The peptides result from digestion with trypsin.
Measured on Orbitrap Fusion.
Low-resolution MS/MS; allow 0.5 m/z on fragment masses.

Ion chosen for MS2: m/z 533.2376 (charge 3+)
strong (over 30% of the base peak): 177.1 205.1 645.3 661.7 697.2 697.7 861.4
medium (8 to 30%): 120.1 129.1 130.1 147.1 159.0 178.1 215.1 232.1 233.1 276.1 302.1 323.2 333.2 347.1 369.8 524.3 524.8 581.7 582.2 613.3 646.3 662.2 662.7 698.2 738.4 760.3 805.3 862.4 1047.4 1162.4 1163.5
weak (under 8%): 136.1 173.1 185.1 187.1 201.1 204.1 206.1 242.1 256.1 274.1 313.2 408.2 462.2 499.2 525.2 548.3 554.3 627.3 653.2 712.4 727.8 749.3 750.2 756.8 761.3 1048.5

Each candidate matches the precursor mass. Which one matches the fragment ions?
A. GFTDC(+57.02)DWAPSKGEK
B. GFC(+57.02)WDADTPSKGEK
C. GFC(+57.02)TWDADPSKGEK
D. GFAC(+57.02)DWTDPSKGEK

Pick D, GFAC(+57.02)DWTDPSKGEK. Per candidate, the matched b and y ions number 10 for A, 12 for B, 10 for C and 15 for D.

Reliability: near certain
Peaks accounted for: 177.1 = a2, 645.3 = y6, 697.2 = y12^2, 205.1 = b2, 861.4 = y8, 661.7 = y11^2 or b12^2, 120.1 = immonium F, 276.1 = y2 or b3, 646.3 = y6 isotope, 760.3 = y7, 1162.4 = y10, 581.7 = y10^2, 323.2 = y6^2, 862.4 = y8 isotope, 130.1 = y1-NH3, 1047.4 = y9, 129.1 = y1-H2O, 524.3 = y9^2, 147.1 = y1, 333.2 = y3, 159.0 = immonium W, 1163.5 = y10 isotope, 761.3 = y7 isotope, 187.1 = b2-H2O, 627.3 = y6-H2O, 548.3 = y5, 408.2 = a4, 1048.5 = y9 isotope